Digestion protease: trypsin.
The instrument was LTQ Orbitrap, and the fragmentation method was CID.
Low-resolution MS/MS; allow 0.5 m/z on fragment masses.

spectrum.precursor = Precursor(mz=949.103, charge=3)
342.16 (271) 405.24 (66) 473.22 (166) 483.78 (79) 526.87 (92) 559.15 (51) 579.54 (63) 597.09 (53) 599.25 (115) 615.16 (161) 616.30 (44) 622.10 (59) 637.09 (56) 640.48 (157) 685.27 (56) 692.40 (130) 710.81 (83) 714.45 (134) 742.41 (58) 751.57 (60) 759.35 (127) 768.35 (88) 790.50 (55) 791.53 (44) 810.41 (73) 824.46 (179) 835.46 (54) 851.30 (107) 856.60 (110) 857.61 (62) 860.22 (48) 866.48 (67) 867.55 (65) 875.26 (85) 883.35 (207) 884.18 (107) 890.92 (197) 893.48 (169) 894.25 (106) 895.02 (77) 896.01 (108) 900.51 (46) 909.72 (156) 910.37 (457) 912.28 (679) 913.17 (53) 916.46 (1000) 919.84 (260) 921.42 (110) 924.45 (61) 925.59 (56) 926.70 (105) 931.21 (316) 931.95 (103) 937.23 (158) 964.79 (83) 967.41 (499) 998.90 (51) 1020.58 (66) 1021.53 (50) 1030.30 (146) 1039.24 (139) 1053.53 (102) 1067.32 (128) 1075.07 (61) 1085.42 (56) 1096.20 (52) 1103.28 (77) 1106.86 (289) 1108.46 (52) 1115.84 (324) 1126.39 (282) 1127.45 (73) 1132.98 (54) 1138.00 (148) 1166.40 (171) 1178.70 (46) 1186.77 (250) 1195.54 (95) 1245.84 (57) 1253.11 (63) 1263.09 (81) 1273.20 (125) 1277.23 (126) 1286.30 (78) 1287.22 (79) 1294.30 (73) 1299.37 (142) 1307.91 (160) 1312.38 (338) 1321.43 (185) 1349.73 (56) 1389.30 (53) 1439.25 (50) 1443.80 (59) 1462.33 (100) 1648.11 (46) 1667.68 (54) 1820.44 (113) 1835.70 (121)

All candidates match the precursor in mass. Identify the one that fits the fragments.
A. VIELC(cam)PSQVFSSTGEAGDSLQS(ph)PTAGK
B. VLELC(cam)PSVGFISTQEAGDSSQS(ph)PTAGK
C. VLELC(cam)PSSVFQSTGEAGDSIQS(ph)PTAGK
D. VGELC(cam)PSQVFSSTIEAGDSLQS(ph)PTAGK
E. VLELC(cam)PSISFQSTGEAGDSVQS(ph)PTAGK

Candidate E.

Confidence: near certain
Assignments: 342.16 -> b3, 473.22 -> y5, 599.25 -> y12^2+, 615.16 -> b5, 616.30 -> b5 isotope, 622.10 -> y6-H2O, 692.40 -> y14^2+, 768.35 -> y7, 851.30 -> b16-H2O^2+, 912.28 -> b8, 913.17 -> b8 isotope, 916.46 -> precursor-H3PO4^3+, 937.23 -> y9-NH3 or b18-H2O^2+, 967.41 -> y19^2+, 1039.24 -> b20^2+, 1067.32 -> y21^2+ or y22-H3PO4^2+, 1108.46 -> y11-H2O, 1115.84 -> y22^2+, 1126.39 -> y11, 1127.45 -> y11 isotope, 1138.00 -> b22-H3PO4^2+, 1186.77 -> b23-H3PO4^2+ or b22^2+, 1277.23 -> b24-H2O^2+, 1286.30 -> b24^2+, 1312.38 -> b25-H2O^2+, 1321.43 -> b25^2+, 1835.70 -> y19-H3PO4